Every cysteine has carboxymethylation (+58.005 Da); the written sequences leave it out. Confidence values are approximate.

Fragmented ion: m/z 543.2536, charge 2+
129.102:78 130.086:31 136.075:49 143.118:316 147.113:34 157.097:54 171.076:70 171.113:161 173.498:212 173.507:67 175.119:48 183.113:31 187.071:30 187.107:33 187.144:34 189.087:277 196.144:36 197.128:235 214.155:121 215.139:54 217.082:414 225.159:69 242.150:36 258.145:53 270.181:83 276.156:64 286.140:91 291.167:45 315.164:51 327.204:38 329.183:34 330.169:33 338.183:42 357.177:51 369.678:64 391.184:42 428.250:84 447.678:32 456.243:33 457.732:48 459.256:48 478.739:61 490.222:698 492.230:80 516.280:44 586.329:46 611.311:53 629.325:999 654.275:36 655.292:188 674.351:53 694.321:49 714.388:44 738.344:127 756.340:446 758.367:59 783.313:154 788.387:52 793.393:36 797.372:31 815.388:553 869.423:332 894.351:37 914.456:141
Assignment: SEITYTDEK
ID confidence: very strong, 99%
Chemical formula: C46H72N10O20; Calculated mass: 1084.4924 Da; Precursor mass error: +0.2 ppm; Backbone bonds with an ion: 7 of 8; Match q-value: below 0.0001; Observed mass: 1084.493 Da
What each peak is: [(756.340, "y6+"), (217.082, "b2+"), (869.423, "y7+"), (189.087, "a2+"), (655.292, "y5+"), (492.230, "y4+"), (129.102, "y1-H2O+"), (276.156, "y2+"), (258.145, "y2-H2O+"), (136.075, "immonium Y"), (391.184, "y3+"), (147.113, "y1+"), (330.169, "b3+"), (130.086, "y1-NH3+")]

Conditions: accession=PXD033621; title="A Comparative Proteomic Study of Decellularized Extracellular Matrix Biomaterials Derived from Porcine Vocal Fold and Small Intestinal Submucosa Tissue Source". The sample material stems from Sus scrofa. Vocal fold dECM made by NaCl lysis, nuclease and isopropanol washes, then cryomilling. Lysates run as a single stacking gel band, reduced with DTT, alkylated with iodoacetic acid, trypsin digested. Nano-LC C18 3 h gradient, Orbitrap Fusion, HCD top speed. Experimental condition: material: vocal fold; treatment: native (not decellularized). Digestion: trypsin. Acquired on Orbitrap Fusion.